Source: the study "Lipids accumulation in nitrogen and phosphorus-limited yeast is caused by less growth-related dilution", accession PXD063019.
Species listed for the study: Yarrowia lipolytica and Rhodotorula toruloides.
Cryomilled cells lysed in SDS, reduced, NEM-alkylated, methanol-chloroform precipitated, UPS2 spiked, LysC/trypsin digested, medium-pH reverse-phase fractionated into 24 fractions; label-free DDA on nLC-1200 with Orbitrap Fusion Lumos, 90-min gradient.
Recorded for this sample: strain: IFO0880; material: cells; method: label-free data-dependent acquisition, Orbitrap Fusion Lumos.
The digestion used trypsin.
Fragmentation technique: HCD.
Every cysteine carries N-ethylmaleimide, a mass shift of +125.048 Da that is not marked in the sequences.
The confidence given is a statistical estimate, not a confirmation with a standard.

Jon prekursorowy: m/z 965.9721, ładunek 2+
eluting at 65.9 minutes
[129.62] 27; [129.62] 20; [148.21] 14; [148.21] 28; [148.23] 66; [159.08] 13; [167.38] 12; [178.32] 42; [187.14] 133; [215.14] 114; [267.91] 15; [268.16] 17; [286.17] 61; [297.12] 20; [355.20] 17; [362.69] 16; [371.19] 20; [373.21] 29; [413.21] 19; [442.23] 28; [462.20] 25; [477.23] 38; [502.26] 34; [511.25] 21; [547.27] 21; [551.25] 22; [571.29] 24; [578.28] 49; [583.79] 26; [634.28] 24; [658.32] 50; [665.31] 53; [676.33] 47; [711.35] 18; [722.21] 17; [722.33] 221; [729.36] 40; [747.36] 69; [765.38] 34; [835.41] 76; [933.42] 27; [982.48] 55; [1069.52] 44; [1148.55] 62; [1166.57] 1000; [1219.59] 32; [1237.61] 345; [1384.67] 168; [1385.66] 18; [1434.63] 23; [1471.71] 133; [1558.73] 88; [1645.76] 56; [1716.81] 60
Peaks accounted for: 159.08 internal-AS, 187.14 a2, 215.14 b2, 268.16 b3-H2O, 286.17 b3, 355.20 b4-H2O, 373.21 b4, 442.23 b5-H2O, 477.23 y5, 502.26 internal-PSFIG, 547.27 b6, 578.28 y6, 583.79 y12 2+, 665.31 y7, 676.33 b7-H2O, 722.33 y8, 747.36 b8-H2O, 765.38 b8, 835.41 y9, 982.48 y10, 1069.52 y11, 1148.55 y12-H2O, 1166.57 y12, 1219.59 y13-H2O, 1237.61 y13, 1384.67 y14, 1471.71 y15, 1558.73 y16, 1645.76 y17, 1716.81 y18
Best match: TLASSSFAPSFIGSTGGESK
Conf.: confident, 99%
Chemical formula: C84H131N21O31
Theoretical neutral mass: 1929.9320 Da
Intensity explained: 84%
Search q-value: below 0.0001
Neutral mass: 1929.930 Da
Specificity: one end was not made by the enzyme
Residues whose order the peaks leave open: T1-L2, G16-K20